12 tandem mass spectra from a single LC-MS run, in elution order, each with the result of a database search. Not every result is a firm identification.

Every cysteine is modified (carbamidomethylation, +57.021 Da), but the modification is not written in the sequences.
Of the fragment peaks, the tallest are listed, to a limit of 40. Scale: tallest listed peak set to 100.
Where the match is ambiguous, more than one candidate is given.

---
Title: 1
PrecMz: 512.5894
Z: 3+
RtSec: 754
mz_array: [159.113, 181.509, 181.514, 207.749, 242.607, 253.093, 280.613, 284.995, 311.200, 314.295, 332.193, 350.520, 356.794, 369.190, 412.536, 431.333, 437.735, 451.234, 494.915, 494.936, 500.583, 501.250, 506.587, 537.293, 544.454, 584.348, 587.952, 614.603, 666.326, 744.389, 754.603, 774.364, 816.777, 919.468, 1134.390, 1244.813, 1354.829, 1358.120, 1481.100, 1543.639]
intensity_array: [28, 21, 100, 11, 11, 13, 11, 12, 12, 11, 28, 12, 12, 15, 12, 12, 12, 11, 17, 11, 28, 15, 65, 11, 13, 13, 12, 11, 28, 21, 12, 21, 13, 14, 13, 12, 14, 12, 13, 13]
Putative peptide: no confident match

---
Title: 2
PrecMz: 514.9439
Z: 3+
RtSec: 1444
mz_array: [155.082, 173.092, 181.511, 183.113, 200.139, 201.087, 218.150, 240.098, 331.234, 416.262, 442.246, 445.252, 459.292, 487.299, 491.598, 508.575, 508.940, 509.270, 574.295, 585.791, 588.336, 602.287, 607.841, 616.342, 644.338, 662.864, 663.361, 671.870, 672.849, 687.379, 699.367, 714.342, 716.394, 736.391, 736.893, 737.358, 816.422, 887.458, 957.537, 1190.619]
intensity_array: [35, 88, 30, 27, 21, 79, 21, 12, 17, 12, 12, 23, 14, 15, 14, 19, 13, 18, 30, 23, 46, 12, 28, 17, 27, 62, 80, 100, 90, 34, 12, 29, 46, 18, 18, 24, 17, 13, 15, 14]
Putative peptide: AEQEKGALQEQIAK
Estimated probability: 0.99
Other candidates: nothing close
Assigned peaks:
mz,ion
218.15,y2 +AK
331.23,y3 +I
459.29,y4 +Q
588.34,y5 +E
716.39,y6 +Q
957.54,y9 +GAL
607.84,y11^2 +EK
671.87,y12^2 +Q
736.39,y13^2 +E
201.09,b2 +AE
714.34,b7
699.37,y6-NH3
442.25,y8-NH3^2
662.86,y12-H2O^2
663.36,y12-NH3^2
173.09,a2
508.94,precursor-H2O^3
509.27,precursor-NH3^3
736.89,y13^2 13C
Probably mixed in: AKGPPKDIYEAAQR/3 at m/z 515.28, with b2 200.14, y4 445.25, y5 574.30, y6 737.36, y10 1190.62

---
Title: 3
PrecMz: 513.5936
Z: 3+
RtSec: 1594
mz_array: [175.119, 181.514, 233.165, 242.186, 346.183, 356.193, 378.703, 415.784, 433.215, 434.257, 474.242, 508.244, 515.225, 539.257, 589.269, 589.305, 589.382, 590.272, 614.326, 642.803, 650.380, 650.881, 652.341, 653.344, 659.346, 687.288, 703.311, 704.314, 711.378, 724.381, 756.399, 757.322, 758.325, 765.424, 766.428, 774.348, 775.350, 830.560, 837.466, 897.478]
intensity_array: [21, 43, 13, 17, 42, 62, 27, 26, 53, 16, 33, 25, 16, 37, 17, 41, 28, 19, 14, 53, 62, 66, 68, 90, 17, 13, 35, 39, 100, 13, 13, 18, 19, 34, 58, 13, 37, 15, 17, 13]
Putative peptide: no peptide assigned

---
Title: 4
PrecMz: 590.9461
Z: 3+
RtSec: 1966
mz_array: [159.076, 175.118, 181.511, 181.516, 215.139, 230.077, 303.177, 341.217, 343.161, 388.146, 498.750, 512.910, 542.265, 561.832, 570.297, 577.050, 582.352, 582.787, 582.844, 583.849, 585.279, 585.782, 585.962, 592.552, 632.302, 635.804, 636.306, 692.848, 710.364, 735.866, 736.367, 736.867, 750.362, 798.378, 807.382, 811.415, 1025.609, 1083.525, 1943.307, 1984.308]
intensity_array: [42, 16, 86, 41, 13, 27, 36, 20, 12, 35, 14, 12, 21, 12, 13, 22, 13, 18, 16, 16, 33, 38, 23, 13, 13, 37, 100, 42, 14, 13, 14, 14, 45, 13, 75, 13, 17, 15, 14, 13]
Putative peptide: no reliable match

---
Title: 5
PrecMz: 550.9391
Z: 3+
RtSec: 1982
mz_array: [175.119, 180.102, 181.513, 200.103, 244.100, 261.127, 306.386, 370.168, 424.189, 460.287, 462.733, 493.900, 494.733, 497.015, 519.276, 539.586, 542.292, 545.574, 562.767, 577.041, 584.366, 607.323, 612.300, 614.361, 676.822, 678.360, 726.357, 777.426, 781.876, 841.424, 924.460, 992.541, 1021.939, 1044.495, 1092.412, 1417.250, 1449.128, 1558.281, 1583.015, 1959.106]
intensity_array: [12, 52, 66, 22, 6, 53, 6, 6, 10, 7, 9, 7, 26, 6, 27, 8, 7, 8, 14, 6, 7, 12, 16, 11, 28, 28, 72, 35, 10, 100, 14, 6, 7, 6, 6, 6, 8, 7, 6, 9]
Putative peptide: AQVEVAFRDQTACR
Estimated probability: 0.90
Other candidates: nothing close
Assigned peaks:
mz,ion
175.12,y1 +R
562.77,y9^2
612.30,y10^2 +V
676.82,y11^2 +E
726.36,y12^2 +V
200.10,b2 +AQ
781.88,y13-NH3^2

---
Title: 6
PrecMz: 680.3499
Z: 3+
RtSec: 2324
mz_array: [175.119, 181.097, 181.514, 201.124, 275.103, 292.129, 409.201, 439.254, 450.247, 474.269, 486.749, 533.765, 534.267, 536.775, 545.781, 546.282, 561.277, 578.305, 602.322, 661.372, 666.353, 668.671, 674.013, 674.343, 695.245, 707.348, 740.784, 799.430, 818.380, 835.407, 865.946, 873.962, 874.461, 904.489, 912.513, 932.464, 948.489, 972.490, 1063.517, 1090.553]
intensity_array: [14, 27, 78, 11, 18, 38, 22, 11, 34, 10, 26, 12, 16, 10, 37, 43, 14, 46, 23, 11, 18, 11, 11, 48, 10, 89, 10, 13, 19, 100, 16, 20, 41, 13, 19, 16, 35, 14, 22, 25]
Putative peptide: no peptide assigned
Part of the spectrum fits: YQGKKGELADLQEQFQR/3 at m/z 680.02, with y1 175.12, b2 292.13, y3 450.25, y4 578.31, y5 707.35, y6 835.41, b8 904.49, y7 948.49, y8 1063.52, b10 1090.55

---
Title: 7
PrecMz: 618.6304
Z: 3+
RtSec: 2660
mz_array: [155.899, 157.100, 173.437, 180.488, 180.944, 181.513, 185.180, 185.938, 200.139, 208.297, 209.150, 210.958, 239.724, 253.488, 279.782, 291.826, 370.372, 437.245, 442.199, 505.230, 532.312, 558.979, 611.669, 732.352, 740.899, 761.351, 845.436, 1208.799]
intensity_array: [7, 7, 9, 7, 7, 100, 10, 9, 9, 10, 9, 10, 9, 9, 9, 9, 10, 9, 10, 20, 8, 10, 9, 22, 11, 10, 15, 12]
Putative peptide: none found

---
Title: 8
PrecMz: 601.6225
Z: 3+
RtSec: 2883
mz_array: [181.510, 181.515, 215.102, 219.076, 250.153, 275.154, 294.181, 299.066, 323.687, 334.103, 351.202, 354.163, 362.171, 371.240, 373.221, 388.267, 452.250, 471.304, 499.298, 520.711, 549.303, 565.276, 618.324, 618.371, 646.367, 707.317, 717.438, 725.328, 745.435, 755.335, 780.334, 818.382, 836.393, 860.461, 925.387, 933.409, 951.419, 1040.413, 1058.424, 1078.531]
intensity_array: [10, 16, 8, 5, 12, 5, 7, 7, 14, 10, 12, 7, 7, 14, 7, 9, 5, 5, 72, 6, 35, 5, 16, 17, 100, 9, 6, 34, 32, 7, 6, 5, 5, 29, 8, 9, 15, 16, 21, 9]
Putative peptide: APEADGTVDSDTERALR
Estimated probability: 0.35
Other candidates: nothing close
Assigned peaks:
mz,ion
745.44,y6
373.22,y6^2
860.46,y7 +D
1058.42,b11
925.39,b10-H2O
1040.41,b11-H2O

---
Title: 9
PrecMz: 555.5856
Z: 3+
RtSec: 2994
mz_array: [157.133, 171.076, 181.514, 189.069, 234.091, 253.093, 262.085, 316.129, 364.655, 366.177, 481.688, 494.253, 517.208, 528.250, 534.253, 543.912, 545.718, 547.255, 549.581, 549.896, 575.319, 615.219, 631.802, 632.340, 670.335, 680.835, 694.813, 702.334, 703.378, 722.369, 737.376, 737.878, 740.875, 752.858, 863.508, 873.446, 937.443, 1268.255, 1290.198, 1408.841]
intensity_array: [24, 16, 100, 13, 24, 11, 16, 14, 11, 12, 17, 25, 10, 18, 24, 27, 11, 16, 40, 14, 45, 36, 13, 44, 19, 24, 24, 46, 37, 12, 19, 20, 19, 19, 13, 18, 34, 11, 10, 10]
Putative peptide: no peptide assigned

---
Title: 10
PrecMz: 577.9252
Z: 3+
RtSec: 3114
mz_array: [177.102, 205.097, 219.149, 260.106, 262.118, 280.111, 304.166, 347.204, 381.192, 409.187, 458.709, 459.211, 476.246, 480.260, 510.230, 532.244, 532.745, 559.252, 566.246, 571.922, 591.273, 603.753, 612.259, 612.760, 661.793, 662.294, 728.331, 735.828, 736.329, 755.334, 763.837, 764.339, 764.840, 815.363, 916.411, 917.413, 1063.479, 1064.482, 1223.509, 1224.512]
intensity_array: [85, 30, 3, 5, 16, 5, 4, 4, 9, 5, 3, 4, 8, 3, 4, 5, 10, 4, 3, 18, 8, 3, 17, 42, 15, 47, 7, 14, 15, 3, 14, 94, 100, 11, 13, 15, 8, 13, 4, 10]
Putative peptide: unassigned
Part of the spectrum fits: GFGFVCFTSHDEATR/3 at m/z 577.59, with b2 205.10, b3 262.12, y3 347.20, b4 409.19, y4 476.25, y5 591.27, y6 728.33, y7 815.36, y8 916.41, y9 1063.48, y10 1223.51

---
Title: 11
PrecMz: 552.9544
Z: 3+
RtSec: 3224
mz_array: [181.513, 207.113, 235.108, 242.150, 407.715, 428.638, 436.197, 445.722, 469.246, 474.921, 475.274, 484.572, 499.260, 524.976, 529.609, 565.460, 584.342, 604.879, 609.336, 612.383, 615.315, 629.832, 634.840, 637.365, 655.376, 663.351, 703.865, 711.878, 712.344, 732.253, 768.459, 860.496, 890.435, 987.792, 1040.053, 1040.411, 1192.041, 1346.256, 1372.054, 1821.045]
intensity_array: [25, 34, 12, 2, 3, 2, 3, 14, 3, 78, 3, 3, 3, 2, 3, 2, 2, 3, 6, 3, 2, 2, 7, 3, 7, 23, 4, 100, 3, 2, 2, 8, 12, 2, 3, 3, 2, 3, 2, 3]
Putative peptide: AYPGQFRLDYALSR
Estimated probability: 0.90
Other candidates: nothing close
Assigned peaks:
mz,ion
609.34,y5
634.84,y10^2
663.35,y11^2 +G
711.88,y12^2 +P
474.92,y12^3
235.11,b2 +AY
207.11,a2

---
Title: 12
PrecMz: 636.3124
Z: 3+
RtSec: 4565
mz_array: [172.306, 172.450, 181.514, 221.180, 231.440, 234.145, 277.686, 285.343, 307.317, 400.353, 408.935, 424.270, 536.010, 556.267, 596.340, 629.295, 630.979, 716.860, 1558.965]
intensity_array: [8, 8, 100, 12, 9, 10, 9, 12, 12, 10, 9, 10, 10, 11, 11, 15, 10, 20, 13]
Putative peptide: no reliable match

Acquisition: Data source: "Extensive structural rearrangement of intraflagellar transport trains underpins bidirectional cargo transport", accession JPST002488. Source organism: Chlamydomonas reinhardtii. Sample details: strain: CC-4422 (dhc1b-3, mt+); genotype: dhc1b-3 temperature-sensitive dynein-2 heavy chain mutant; material: cilia; treatment: 34 °C for 10 hours, in situ DSSO cross-linking; medium: Tris-acetate-phosphate (TAP); extract: DSSO cross-linked peptides, size exclusion chromatography fraction; fraction: SEC B12. Proteins were subjected to digestion with trypsin. Source instrument: Orbitrap Eclipse.